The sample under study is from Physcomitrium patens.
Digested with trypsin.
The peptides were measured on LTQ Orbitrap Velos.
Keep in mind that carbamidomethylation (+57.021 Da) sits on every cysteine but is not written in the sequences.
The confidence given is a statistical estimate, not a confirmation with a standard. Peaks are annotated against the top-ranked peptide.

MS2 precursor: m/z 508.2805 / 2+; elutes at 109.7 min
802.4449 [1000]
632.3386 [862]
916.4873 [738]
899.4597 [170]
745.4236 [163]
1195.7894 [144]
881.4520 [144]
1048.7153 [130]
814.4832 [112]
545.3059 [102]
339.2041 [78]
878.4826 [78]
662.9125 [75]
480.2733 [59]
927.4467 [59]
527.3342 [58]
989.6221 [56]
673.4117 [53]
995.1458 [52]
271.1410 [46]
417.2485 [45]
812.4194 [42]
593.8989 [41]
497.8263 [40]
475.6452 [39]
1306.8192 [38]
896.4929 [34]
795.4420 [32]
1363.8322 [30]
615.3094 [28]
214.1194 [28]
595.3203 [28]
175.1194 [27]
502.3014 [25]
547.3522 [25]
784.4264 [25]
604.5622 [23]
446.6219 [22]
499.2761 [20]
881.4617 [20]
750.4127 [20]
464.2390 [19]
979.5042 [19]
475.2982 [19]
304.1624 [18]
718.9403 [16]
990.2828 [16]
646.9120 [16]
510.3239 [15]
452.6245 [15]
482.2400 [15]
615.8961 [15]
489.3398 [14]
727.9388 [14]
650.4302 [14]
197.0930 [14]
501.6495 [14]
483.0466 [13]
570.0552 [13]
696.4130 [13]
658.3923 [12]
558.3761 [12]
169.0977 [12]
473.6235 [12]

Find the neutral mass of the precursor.
1014.546 Da, the result of (m/z minus 1.00728) times 2.

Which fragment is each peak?
175.1194 -> y1, 304.1624 -> y2, 417.2485 -> y3, 545.3059 -> y4, 632.3386 -> y5, 745.4236 -> y6, 802.4449 -> y7, 916.4873 -> y8, 214.1194 -> b2, 271.1410 -> b3, 615.3094 -> y5-17, 784.4264 -> y7-18, 899.4597 -> y8-17, 197.0930 -> b2-17, 499.2761 -> parent-18^2

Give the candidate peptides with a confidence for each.
1) VNGLSQIER, 0.99